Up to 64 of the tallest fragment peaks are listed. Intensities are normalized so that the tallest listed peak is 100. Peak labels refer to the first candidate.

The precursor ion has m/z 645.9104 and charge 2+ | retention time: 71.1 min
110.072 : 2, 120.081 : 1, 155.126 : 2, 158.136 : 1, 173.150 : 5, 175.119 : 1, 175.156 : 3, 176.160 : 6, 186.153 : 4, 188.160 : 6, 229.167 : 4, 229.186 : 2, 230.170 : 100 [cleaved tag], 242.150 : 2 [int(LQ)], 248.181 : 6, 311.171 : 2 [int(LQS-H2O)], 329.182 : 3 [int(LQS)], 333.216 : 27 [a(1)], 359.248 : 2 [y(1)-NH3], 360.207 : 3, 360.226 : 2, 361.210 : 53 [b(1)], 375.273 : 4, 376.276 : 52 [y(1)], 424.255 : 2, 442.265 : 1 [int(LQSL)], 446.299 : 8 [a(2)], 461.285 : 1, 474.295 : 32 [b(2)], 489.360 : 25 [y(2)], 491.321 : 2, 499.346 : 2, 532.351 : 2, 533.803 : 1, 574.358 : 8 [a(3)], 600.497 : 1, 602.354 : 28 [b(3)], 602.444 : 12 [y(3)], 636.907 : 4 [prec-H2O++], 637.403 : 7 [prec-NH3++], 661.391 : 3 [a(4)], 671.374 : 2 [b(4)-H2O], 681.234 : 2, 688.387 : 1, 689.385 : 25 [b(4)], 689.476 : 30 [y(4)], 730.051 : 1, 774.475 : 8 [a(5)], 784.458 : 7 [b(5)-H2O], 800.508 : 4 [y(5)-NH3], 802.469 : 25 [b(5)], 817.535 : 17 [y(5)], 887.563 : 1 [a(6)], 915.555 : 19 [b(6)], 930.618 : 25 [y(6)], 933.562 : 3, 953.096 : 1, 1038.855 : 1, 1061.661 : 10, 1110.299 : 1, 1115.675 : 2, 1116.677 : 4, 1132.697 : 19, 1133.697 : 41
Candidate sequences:
1. [+229.1629]-MLQSLIK[+229.1629] 0.99
Modifications: a TMT 6/10/11-plex tag on the N-terminus and a TMT 6/10/11-plex tag on K7; Calculated monoisotopic mass: 1289.8147 Da; Mass error: -6.5 ppm; Intensity explained: 78%; Bonds covered: 6 of 6; Neutral mass: 1289.806 Da; Stretches of unproven order: none

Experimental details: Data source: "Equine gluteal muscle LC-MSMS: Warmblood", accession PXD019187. Organism: Equus caballus. Sample details: strain: Warmblood; material: gluteus medius muscle; mixed groups: myofibrillar myopathy and control horses in one TMT10 set; extract: RIPA buffer protein extract, tryptic peptides. Proteolytic enzyme: trypsin. The measurements were made on Q Exactive HF.